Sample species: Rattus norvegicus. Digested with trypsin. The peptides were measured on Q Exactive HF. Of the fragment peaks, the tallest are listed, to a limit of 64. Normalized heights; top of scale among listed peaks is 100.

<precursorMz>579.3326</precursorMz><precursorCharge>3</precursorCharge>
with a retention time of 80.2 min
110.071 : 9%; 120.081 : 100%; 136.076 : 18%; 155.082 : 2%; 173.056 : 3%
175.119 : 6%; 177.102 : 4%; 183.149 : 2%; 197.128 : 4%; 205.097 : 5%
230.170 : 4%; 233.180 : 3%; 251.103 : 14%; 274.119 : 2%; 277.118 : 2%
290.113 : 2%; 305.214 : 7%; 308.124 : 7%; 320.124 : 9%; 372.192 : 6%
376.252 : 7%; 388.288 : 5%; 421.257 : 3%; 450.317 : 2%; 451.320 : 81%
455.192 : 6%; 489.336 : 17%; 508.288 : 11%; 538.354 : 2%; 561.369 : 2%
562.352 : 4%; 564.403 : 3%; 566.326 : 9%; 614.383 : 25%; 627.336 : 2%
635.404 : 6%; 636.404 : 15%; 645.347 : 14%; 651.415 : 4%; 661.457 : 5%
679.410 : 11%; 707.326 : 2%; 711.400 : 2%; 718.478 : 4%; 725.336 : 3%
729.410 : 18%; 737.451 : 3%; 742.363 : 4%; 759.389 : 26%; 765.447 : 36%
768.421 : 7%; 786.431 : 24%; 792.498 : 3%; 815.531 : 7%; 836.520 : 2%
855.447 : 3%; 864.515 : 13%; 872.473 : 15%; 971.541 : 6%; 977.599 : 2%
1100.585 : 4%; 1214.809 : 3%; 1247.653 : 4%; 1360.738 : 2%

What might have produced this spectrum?
(+304.21)-ALFEVINHSFVR, very high, 99%

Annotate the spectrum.
110.071 imm(H)
120.081 imm(F)
175.119 y(1)+
277.118 int(FE)
305.214 cleaved tag
376.252 b(1)+
421.257 y(3)+
489.336 b(2)+
508.288 y(4)+
627.336 y(5)-H2O+
636.404 b(3)+
645.347 y(5)+
737.451 a(4)+
742.363 y(6)-NH3+
759.389 y(6)+
765.447 b(4)+
836.520 a(5)+
855.447 y(7)-NH3+
864.515 b(5)+
872.473 y(7)+
971.541 y(8)+
977.599 b(6)+
1100.585 y(9)+
1247.653 y(10)+
1360.738 y(11)+

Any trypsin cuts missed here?
None.